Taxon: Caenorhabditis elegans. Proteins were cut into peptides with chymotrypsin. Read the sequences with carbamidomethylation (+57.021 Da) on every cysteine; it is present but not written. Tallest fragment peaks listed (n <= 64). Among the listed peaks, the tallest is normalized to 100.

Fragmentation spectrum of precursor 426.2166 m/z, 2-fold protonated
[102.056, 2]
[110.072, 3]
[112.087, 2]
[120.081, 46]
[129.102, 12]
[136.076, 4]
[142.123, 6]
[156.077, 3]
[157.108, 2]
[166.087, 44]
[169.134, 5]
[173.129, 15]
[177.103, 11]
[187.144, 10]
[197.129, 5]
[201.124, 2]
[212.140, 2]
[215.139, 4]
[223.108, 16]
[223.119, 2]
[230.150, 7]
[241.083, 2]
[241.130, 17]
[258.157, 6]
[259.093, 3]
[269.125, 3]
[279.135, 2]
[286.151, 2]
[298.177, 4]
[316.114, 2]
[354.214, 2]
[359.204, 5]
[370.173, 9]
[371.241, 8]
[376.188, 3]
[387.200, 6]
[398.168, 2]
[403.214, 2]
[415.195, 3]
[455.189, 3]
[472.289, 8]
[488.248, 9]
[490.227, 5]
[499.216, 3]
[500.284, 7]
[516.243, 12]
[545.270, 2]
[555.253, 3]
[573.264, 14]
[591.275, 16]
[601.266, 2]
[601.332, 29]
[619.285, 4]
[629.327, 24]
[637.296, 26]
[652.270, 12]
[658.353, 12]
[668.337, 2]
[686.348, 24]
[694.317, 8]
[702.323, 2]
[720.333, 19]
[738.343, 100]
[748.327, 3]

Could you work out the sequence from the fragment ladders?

Given a precursor m/z of 426.2166 and a charge of 2+, the neutral mass equals 850.419 Da.

y ions in order from the C-terminus, measured from water plus a proton (19.018):
y1 166.087: +147.069 = F
y2 223.108: +57.021 = G
y 637.296: +414.188 = an unassigned stretch
y 738.343: +101.047 = T
Delta mass, final y ion to intact peptide (MH+): 113.08 = L/I

Stepping through the b ions from the N-terminus, beginning from a proton (1.007):
b2 215.139: +214.132 = a gap that may be L/I + T (this step gives no order)
b3 371.241: +156.102 = R
b4 500.284: +129.043 = E
b5 629.327: +129.043 = E
b6 686.348: +57.021 = G
The last b ion falls 147.07 short of MH+ minus water, which corresponds to F

The peptide ITREEGF is the match, with a theoretical mass of 850.418 Da. The steps do not tell L from I, so the letters chosen there are not shown by the ladders.

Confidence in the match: 99%
Explained peaks:
738.343,y6
120.081,imm. F
166.087,y1
601.332,a5
637.296,y5
686.348,b6
629.327,b5
720.333,y6-H2O
223.108,y2
658.353,a6
516.243,internal TREE
187.144,a2
371.241,b3
472.289,a4
500.284,b4
258.157,internal TR
387.200,internal TRE
197.129,b2-H2O
215.139,b2
619.285,y5-H2O
415.195,internal REE
259.093,internal EE
286.151,internal RE
112.087,imm. R-NH3
668.337,b6-H2O
354.214,b3-NH3
102.056,imm. E
316.114,internal EEG
241.083,internal EE-H2O